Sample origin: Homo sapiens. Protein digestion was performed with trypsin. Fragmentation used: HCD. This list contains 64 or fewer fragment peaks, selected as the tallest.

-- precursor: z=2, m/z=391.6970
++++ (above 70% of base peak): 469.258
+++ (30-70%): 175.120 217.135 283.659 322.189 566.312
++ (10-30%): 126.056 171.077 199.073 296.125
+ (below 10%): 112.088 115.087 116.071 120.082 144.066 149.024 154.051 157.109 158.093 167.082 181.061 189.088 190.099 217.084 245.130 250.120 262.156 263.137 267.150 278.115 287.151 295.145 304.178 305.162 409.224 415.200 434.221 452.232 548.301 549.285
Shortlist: {"ESPFFR": 0.95}
Calculated mass: 781.3759 Da
Precursor error: +4.5 ppm
Matched intensity: 82%
Measured neutral mass: 781.379 Da
Stretches of unproven order: E1-S2
Peak identities:
112.088,imm R-17
120.082,imm F
157.109,y1-18
158.093,y1-17
175.120,y1
189.088,a2
199.073,b2-18
217.084,b2
217.135,internal-PF-28
245.130,internal-PF
267.150,internal-FF-28
283.659,y4^2
295.145,internal-FF
296.125,b3-18
304.178,y2-18
305.162,y2-17
322.189,y2
452.232,y3-17
469.258,y3
548.301,y4-18
549.285,y4-17
566.312,y4